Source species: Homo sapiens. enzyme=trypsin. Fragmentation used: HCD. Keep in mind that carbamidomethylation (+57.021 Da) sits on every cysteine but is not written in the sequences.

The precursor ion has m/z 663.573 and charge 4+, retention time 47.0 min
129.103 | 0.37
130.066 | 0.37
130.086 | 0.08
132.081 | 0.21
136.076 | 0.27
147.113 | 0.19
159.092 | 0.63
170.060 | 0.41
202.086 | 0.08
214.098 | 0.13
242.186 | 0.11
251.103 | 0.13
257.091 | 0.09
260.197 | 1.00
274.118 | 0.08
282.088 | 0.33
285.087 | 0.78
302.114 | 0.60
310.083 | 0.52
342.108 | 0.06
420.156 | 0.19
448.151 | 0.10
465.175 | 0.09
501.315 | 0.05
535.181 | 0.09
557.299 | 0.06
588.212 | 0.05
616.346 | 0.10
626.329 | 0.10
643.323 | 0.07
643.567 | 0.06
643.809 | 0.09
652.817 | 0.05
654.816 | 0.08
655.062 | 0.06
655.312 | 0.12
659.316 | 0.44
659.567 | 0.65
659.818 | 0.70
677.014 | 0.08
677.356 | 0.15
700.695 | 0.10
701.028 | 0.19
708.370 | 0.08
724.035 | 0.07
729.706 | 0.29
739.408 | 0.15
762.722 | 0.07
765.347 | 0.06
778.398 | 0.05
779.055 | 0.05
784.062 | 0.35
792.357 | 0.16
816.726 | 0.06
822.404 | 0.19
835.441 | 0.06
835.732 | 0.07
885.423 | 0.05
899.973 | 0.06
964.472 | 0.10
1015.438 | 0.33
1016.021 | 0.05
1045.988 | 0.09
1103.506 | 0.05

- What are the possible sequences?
  WDYSATEEGM[Oxidation]KEVLEKLNHDLK [confident, 99%]

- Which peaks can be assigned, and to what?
  y1-H2O at 129.103 | y1-NH3 at 130.086 | immonium Y at 136.076 | y1 at 147.113 | immonium W at 159.092 | y2-H2O at 242.186 | y2 at 260.197 | a2 at 274.118 | b2 at 302.114 | b3 at 465.175 | y14+++ at 557.299 | y5 at 626.329 | y16+++ at 643.323 | p-NH3++++ at 659.316 | p-NH3++++ isotope at 659.567 | p-NH3++++ 2nd isotope at 659.818 | y17+++ at 677.014 | y18+++ at 700.695 | y18+++ isotope at 701.028 | y19+++ at 729.706 | y6 at 739.408 | y20+++ at 784.062 | y21+++ at 822.404 | y14++ at 835.441 | b21+++ at 835.732 | y15++ at 899.973

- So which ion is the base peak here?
  m/z 260.197 is assigned as y2, that is, the last 2 residues (LK), charge 1+.

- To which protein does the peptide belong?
  Lariat debranching enzyme (DBR1, Q9UK59), residues 315 to 336.